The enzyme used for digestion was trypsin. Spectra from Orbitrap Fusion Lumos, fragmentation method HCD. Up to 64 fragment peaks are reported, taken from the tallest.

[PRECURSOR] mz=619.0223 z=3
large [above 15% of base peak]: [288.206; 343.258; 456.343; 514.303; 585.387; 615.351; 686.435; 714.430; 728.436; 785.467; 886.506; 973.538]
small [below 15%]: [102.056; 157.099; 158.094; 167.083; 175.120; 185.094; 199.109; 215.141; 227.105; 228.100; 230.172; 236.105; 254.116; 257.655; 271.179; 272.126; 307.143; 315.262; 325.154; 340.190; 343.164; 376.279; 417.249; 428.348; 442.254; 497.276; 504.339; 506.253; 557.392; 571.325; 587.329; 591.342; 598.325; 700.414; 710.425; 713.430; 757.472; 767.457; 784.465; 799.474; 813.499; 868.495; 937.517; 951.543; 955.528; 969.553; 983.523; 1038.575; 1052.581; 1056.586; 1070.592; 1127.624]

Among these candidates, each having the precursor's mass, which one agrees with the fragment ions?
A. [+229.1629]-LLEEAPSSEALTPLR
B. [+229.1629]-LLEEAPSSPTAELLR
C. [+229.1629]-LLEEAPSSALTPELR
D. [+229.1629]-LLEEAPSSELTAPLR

C, that is, [+229.1629]-LLEEAPSSALTPELR. Matched ions (b and y): 14 for A, 14 for B, 20 for C and 14 for D.

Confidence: firm
Fragment assignments:
102.056	imm E
157.099	internal PS-CO
158.094	y1-NH3+
167.083	internal PS-H2O
175.120	y1+
185.094	internal PS
199.109	internal TP
215.141	internal LT
227.105	internal PE
230.172	cleaved tag
254.116	internal PSS-H2O
257.655	y4++
271.179	y2-NH3+
272.126	internal PSS
288.206	y2+
315.262	a1+
340.190	internal PEL
343.164	internal APSS
343.258	b1+
417.249	y3+
428.348	a2+
456.343	b2+
497.276	y4-NH3+
514.303	y4+
557.392	a3+
571.325	y11++
585.387	b3+
598.325	y5-NH3+
615.351	y5+
686.435	a4+
710.425	y6-H2O+
714.430	b4+
728.436	y6+
757.472	a5+
767.457	b5-H2O+
785.467	b5+
799.474	y7+
868.495	y8-H2O+
886.506	y8+
951.543	b7-H2O+
955.528	y9-H2O+
969.553	b7+
973.538	y9+
1038.575	b8-H2O+
1052.581	y10-H2O+
1056.586	b8+
1070.592	y10+
1127.624	b9+